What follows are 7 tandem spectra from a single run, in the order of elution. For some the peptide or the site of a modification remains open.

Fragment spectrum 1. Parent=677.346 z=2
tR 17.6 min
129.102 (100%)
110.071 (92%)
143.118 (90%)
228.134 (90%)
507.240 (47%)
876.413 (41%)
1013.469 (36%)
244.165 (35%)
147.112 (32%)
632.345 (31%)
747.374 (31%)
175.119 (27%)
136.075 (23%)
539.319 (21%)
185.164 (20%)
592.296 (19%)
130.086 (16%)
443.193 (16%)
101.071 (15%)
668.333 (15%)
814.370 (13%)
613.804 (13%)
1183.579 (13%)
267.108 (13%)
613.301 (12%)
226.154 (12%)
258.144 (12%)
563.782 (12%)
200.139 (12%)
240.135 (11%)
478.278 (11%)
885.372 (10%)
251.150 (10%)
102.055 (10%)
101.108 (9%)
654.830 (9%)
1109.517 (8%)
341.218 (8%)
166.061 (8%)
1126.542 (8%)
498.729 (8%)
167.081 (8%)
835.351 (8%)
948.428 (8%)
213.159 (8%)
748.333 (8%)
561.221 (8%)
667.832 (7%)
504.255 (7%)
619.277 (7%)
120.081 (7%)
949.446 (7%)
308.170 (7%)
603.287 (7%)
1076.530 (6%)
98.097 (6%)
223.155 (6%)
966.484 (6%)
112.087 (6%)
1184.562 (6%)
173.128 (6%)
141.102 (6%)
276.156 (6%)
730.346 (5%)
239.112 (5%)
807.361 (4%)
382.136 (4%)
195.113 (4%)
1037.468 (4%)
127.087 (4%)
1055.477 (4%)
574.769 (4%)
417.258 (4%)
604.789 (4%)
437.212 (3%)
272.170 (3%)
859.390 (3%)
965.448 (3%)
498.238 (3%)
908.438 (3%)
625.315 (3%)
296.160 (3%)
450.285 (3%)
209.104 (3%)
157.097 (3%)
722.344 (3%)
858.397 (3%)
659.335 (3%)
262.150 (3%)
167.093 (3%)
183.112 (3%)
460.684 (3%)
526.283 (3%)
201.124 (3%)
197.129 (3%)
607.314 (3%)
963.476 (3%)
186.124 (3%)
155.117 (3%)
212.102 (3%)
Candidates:
#1 [Carbamidomethyl]-LGIHEDSQNRK 85%
Matched peaks: y1-H2O+ 129.102, imm. H 110.071, a1+ 143.118, b2+ 228.134, y8++ 507.240, y7+ 876.413, y8+ 1013.469, y1+ 147.112, y5+ 632.345, y6+ 747.374, y10++ 592.296, y1-NH3+ 130.086, imm. Q 101.071, precursor-H2O++ 668.333, y10+ 1183.579, internal HE 267.108, y9++ 563.782, a2+ 200.139, b4+ 478.278, internal IH 251.150, imm. E 102.055, imm. K 101.108, y9-NH3+ 1109.517, b3+ 341.218, y9+ 1126.542, y8-NH3++ 498.729, internal GIH 308.170, internal IH-CO 223.155, imm. R-NH3 112.087, y6-NH3+ 730.346, internal HE-CO 239.112, internal HED 382.136, y3+ 417.258, internal GIHE 437.212, y7-NH3+ 859.390, y8-H2O++ 498.238, a4+ 450.285, b6+ 722.344, y7-H2O+ 858.397, b5+ 607.314

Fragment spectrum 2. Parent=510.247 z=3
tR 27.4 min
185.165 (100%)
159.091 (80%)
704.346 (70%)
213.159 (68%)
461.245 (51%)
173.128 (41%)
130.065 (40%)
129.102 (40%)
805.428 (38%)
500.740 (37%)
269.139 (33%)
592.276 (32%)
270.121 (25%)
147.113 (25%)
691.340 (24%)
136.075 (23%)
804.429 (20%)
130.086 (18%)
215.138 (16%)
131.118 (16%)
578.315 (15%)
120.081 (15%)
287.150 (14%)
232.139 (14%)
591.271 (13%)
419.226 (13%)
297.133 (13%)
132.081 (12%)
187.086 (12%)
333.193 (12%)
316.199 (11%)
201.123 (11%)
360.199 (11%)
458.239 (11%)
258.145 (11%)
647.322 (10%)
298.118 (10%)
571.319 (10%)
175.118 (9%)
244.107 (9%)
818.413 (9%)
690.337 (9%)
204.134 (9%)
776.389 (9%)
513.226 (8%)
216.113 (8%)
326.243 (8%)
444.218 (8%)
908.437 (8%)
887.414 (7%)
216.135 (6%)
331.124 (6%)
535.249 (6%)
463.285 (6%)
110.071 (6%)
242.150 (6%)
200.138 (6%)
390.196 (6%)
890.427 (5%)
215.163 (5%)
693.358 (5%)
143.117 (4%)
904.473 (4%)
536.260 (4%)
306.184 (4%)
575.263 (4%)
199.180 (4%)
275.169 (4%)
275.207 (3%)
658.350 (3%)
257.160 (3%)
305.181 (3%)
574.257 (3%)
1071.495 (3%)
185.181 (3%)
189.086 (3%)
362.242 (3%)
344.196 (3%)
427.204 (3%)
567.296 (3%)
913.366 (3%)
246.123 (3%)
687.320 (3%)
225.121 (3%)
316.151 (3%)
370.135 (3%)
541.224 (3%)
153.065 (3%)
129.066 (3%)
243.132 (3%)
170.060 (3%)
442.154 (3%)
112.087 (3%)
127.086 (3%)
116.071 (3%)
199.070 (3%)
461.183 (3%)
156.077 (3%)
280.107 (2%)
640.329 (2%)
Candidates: no confident match

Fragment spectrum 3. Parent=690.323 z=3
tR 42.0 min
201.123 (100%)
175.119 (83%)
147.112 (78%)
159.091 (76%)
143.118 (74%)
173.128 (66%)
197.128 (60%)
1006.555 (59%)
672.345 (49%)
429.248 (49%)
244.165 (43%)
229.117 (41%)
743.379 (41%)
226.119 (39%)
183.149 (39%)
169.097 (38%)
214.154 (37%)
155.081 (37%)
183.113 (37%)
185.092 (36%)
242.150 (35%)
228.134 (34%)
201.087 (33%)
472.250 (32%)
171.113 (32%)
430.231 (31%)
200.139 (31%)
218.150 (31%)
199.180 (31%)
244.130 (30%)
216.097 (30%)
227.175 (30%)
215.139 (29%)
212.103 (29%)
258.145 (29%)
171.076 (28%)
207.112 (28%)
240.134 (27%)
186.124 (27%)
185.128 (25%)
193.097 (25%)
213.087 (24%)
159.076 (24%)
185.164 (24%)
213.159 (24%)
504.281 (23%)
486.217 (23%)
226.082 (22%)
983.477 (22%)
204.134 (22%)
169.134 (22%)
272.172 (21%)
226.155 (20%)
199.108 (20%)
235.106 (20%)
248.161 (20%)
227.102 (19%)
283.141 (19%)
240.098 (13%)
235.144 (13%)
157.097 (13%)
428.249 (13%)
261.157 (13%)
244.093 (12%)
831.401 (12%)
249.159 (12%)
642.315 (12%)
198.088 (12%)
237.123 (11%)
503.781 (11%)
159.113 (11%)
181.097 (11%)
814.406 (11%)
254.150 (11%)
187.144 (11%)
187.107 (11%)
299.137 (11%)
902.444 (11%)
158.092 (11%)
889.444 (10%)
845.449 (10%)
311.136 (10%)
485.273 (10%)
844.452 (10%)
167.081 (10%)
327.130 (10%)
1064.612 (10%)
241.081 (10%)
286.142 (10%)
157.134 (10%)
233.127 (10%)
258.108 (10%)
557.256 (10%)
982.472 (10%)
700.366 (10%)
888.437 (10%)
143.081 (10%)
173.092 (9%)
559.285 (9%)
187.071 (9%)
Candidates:
#1 [Carbamidomethyl]-LAEDAPNFDGPAAEGQPGQK 40%
Matched peaks: y1+ 147.112, a1+ 143.118, y4+ 429.248, a2+ 214.154, b2+ 242.150, b1+ 171.113, y2-NH3+ 258.145, b4+ 486.217, y8+ 814.406, b5+ 557.256

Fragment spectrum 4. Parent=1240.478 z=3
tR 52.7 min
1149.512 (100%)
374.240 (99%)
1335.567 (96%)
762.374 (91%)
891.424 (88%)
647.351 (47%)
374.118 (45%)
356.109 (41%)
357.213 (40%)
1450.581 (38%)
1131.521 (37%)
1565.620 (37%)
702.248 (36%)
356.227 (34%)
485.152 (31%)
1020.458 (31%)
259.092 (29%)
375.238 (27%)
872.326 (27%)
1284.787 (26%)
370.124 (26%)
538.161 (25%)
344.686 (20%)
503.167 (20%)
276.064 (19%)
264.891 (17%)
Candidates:
#1 EGSTESESTQEDLEEEDEEDDGEEEEDC[Carbamidomethyl]IQVK at M+1 85%
Matched peaks: y9+ 1149.512, y3+ 374.240, y11+ 1335.567, y6+ 762.374, y7+ 891.424, y5+ 647.351, internal EED 374.118, internal EED-H2O 356.109, y3-NH3+ 357.213, y12+ 1450.581, y9-H2O+ 1131.521, y13+ 1565.620, b7-H2O+ 702.248, y3-H2O+ 356.227, y8+ 1020.458, internal EE 259.092, internal DC[Carbamidomethyl] 276.064

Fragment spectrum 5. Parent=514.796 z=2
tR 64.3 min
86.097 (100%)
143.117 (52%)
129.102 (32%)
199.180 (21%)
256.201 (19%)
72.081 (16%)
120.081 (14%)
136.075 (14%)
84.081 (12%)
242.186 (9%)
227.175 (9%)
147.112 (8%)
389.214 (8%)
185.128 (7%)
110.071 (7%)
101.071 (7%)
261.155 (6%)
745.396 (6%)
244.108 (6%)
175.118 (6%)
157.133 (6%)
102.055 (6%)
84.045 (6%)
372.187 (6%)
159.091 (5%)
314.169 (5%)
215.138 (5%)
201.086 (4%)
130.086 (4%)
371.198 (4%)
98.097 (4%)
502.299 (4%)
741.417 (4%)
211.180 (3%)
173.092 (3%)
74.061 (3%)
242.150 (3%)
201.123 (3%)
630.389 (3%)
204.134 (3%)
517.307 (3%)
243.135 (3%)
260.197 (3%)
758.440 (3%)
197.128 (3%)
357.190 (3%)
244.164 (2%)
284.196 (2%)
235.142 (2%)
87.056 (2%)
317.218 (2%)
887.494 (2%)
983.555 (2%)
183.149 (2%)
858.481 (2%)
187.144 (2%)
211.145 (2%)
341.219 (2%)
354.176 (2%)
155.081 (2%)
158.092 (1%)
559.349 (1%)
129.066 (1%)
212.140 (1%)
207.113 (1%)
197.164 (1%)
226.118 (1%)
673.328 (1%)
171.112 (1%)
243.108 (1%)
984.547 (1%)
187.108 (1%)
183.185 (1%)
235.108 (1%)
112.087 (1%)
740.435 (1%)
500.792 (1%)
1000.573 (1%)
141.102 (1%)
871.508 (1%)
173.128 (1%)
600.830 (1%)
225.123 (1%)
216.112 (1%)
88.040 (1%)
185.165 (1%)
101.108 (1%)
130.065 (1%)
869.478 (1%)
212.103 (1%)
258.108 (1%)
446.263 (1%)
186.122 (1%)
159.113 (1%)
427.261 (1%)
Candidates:
#1 [Carbamidomethyl]-LLGWIQNK 75%
Matched peaks: imm. L/I 86.097, a1+ 143.117, y1-H2O+ 129.102, a2+ 256.201, imm. K-NH3 84.081, y1+ 147.112, y3+ 389.214, imm. Q 101.071, y2+ 261.155, y6+ 745.396, internal GW 244.108, imm. Q-NH3 84.045, y3-NH3+ 372.187, imm. W 159.091, y1-NH3+ 130.086, y4+ 502.299, internal IQ 242.150, internal LGW 357.190, b2+ 284.196, imm. N 87.056, y7+ 858.481, b3+ 341.219, b1+ 171.112, internal QN 243.108, internal GW-CO 216.112, imm. K 101.108

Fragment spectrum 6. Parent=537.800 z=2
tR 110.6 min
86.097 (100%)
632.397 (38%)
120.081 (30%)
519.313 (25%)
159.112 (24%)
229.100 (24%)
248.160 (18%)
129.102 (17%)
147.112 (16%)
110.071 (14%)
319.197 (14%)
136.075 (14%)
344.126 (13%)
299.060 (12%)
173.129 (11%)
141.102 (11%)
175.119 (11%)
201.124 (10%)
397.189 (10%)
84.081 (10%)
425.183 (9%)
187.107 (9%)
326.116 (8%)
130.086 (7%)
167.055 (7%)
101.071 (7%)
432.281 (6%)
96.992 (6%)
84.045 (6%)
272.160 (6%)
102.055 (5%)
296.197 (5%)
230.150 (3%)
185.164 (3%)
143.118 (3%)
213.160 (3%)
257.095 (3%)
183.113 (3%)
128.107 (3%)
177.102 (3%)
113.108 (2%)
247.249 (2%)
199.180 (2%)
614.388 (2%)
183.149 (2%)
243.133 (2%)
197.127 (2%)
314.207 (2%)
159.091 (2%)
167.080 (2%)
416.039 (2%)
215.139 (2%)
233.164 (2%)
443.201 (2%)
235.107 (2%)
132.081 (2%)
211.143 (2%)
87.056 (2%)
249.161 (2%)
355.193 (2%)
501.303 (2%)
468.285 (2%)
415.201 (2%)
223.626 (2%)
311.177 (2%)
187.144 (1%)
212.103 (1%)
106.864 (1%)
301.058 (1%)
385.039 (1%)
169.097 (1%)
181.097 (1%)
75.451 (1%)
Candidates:
#1 C[Pyro-carbamidomethyl]LSVISLATK 75%
Matched peaks: imm. L/I 86.097, y6+ 632.397, y5+ 519.313, internal SV-CO 159.112, a2+ 229.100, y2+ 248.160, y1-H2O+ 129.102, y1+ 147.112, y3+ 319.197, b3+ 344.126, internal LS-CO 173.129, internal LS 201.124, imm. K-NH3 84.081, b4-H2O+ 425.183, internal SV 187.107, b3-H2O+ 326.116, y1-NH3+ 130.086, y4+ 432.281, internal SLA 272.160, internal ISL-H2O 296.197, y2-H2O+ 230.150, internal VI-CO 185.164, internal VI 213.160, b2+ 257.095, internal LS-H2O 183.113, y6-H2O+ 614.388, internal ISL 314.207, y5-H2O+ 501.303, internal SV-H2O 169.097

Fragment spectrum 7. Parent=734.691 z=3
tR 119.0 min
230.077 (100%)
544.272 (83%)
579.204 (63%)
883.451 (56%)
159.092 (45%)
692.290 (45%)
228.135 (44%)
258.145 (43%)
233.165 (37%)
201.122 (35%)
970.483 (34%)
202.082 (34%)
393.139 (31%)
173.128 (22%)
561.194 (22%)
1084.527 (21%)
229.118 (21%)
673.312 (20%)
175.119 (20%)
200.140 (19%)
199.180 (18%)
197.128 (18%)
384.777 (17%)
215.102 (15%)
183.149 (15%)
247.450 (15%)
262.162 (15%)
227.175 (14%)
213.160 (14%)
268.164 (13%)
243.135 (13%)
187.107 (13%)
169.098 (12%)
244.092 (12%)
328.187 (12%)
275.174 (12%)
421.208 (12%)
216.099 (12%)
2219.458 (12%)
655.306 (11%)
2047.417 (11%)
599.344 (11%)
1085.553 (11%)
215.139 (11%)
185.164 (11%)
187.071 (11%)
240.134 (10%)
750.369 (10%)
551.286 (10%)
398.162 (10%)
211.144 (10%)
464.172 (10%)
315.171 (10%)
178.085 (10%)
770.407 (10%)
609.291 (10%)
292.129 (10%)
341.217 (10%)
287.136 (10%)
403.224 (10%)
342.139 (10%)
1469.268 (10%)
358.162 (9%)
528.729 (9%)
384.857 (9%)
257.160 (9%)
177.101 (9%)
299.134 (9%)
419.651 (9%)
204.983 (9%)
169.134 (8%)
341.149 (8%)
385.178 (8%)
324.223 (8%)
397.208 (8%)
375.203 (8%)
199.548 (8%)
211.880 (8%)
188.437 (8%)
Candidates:
#1 [Carbamidomethyl]-DGYADIVDVLNSPLEGPDQK 75%
Matched peaks: b2+ 230.077, y5+ 544.272, b5+ 579.204, y8+ 883.451, b6+ 692.290, internal LN 228.135, y2-NH3+ 258.145, internal DI-CO 201.122, y9+ 970.483, a2+ 202.082, b3+ 393.139, b5-H2O+ 561.194, y10+ 1084.527, internal DI 229.118, y6+ 673.312, internal LN-CO 200.140, internal VD 215.102, internal PL-CO 183.149, internal IV 213.160, internal LE 243.135, internal VD-CO 187.107, internal DQ 244.092, internal DIV 328.187, y2+ 275.174, internal DQ-CO 216.099, y6-H2O+ 655.306, internal LE-CO 215.139, internal IV-CO 185.164, internal AD 187.071, internal PL 211.144, internal PLEGPD 609.291, internal GYA 292.129, y2-H2O+ 257.160, internal NSP 299.134, internal PLEG 397.208

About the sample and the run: The specimen is from Homo sapiens. Conditions of this sample: strain: UM-UC-3; material: cultured cells; genotype: HDAC5 overexpression (lentiviral); health: urothelial carcinoma; medium: DMEM GlutaMAX with 10% fetal calf serum. The proteins were cleaved with trypsin. Mass spectrometer: Q Exactive. Fragmentation method: HCD.